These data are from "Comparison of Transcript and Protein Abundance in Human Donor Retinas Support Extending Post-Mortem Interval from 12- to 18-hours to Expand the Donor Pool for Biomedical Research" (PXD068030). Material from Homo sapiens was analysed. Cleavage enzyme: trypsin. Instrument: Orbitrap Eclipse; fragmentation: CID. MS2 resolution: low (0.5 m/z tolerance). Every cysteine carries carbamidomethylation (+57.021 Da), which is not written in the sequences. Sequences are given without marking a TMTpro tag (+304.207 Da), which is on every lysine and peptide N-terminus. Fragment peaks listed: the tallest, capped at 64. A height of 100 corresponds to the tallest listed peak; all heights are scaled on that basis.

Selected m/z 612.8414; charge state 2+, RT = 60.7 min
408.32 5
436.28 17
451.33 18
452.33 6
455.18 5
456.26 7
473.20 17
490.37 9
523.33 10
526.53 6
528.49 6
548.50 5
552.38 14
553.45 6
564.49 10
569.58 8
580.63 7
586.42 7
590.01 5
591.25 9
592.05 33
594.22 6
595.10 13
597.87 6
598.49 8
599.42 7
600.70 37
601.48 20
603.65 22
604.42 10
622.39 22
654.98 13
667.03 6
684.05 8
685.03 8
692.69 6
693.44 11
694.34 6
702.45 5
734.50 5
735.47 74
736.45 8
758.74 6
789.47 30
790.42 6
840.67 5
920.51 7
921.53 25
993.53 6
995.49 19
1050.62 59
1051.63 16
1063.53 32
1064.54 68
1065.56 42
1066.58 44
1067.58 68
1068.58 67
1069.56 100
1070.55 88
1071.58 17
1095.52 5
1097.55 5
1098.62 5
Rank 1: MSVIWER, 0.99
Chemical formula: C49[13C]7H90N12[15N]2O14S; Precursor mass error: +2.1 ppm; From protein: Dihydropyrimidinase-related protein 5 (DPYSL5, Q9BPU6); Taxon: Homo sapiens; Order taken from the database: none
Peak labels:
| m/z | ion |
|---|---|
| 735.47 | b4+ |
| 1050.62 | b6+ |
| 789.47 | y6+ |
| 921.53 | b5+ |
| 622.39 | b3+ |
| 436.28 | b1+ |
| 473.20 | y3-NH3+ |
| 1051.63 | b6+ 13C |
| 523.33 | b2+ |
| 490.37 | y3+ |
| 736.45 | b4+ 13C |
| 586.42 | y4-NH3+ |
| 790.42 | y6+ 13C |
| 702.45 | y5+ |
| 408.32 | a1+ |